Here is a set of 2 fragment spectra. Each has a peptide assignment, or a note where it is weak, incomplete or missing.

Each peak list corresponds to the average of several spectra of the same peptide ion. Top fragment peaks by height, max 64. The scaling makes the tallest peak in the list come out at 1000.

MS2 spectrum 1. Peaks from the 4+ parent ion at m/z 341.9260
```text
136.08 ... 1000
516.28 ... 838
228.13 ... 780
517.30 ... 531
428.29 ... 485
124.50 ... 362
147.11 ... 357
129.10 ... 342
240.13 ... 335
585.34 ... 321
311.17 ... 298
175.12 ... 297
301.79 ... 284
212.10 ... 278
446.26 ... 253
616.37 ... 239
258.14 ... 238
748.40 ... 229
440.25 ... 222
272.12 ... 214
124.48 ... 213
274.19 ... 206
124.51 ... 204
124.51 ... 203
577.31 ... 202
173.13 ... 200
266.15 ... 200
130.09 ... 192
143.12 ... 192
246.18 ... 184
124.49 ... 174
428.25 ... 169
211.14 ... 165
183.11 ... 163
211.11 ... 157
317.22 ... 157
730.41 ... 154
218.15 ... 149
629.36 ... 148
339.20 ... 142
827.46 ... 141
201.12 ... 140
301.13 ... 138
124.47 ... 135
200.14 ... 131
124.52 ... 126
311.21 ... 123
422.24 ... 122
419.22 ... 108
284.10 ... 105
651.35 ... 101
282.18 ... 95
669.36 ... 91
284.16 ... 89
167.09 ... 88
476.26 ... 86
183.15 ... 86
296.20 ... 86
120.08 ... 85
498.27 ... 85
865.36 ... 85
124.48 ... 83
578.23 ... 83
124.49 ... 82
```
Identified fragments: 147.11 = y1, 246.18 = y2, 317.22 = y3, 446.26 = y4, 517.30 = y5, 616.37 = y6, 730.41 = y7, 827.46 = y8, 258.14 = b3, 130.09 = y1-NH3, 428.25 = y4-H2O, 240.13 = b3-H2O, 339.20 = b4-H2O, 440.25 = b5-H3PO4, 651.35 = b7-H3PO4, 129.10 = a2, 272.12 = int(AEA), 311.17 = int(PNV)
Ranked matches:
1. VGTVT[Phospho]PNVAEAVK (0.75)
2. VGT[Phospho]VTPNVAEAVK (0.25)
Source protein: Large ribosomal subunit protein uL1 (rplA, P0A7L0); Position in protein: 142-154

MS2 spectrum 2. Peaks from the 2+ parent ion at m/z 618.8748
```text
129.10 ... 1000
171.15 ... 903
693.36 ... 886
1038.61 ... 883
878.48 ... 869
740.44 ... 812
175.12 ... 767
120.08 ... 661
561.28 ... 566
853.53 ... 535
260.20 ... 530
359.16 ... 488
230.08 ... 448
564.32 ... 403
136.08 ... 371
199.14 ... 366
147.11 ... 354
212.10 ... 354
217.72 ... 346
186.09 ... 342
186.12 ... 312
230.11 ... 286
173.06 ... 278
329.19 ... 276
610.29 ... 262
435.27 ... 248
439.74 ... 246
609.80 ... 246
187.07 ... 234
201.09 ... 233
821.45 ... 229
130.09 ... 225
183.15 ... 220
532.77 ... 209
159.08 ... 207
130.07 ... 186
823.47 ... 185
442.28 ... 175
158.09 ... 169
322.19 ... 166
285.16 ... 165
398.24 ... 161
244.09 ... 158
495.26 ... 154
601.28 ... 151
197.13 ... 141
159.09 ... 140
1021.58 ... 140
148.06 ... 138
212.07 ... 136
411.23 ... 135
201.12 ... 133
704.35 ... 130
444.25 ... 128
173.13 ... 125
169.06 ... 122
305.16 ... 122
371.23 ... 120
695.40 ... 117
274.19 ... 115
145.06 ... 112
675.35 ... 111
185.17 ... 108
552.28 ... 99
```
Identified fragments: 175.12 = y1, 329.19 = y3, 442.28 = y4, 740.44 = y7, 853.53 = y8, 1038.61 = y10, 199.14 = b2, 158.09 = y1-NH3, 1021.58 = y10-NH3, 171.15 = a2, 285.16 = int(VGQ), 398.24 = int(VGQL)
Ranked matches:
1. VVGQLGQ[Methyl]VLGPR (0.99)
Source protein: Large ribosomal subunit protein uL1 (rplA, P0A7L0); Position in protein: 123-134

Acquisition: The biological source of the sample is Escherichia coli. Precursor fragmentation: HCD.